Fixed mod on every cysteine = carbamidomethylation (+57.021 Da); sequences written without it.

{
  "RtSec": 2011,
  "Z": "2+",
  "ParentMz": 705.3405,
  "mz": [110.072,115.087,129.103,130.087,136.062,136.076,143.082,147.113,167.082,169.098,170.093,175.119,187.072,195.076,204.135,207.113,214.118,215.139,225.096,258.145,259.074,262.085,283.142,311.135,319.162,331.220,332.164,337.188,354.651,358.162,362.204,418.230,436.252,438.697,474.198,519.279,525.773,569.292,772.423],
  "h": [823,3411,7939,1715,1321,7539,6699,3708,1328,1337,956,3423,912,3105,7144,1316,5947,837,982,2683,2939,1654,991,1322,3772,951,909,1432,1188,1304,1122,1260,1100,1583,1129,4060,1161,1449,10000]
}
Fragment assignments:
147.113  y1
204.135  y2
319.162  y3
418.230  y4
519.279  y5
772.423  y8
143.082  b2
214.118  b3
129.103  y1-H2O
130.087  y1-NH3
474.198  b5-NH3
115.087  a2
258.145  int. GVT
262.085  int. NM(ox)
569.292  int. PGVTVD
136.076  immonium Y
Peptide call: AAAYNM(ox)PGVTVDGK 0.99
Modified residues: oxidation on M6
Monoisotopic mass: 1408.6657 Da
Matched intensity: 68%
Protein match: Acetoin:2,6-dichlorophenolindophenol oxidoreductase subunit alpha (acoA, O31404)
Taxon: Bacillus subtilis
Precursor neutral mass: 1408.666 Da

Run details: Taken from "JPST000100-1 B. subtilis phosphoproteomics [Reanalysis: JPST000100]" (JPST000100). Sample organism: Bacillus subtilis. The sample: extract: phosphopeptide enrichment. The peptides result from digestion with trypsin. Source instrument: TripleTOF 5600.